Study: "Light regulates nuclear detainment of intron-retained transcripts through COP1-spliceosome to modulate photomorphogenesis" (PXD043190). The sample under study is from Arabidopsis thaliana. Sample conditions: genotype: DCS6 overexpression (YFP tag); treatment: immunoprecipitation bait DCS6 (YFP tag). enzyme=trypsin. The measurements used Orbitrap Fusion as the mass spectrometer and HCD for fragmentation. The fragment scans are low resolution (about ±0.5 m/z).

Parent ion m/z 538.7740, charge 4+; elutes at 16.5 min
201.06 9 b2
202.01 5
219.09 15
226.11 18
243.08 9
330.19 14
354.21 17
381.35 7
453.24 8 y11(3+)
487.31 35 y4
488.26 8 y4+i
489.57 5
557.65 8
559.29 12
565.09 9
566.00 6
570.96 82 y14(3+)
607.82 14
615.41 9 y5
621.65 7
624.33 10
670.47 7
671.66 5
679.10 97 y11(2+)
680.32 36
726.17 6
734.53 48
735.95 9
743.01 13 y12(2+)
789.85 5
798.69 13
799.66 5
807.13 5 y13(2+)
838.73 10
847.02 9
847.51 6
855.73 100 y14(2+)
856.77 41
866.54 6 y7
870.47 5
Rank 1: ISGGQPQQPQQHNHKPSQR
Certainty: high
Could also be: none in contention
Molecular formula: C89H142N34O29; Calculated mass: 2151.0682 Da; Precursor mass error: -0.6 ppm; Share of listed intensity explained: 50%; Bonds covered: 8 of 18; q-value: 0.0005; Order not shown by the fragments: I1-S2, G3-Q5, P9-H12, N13-H14, P16-R19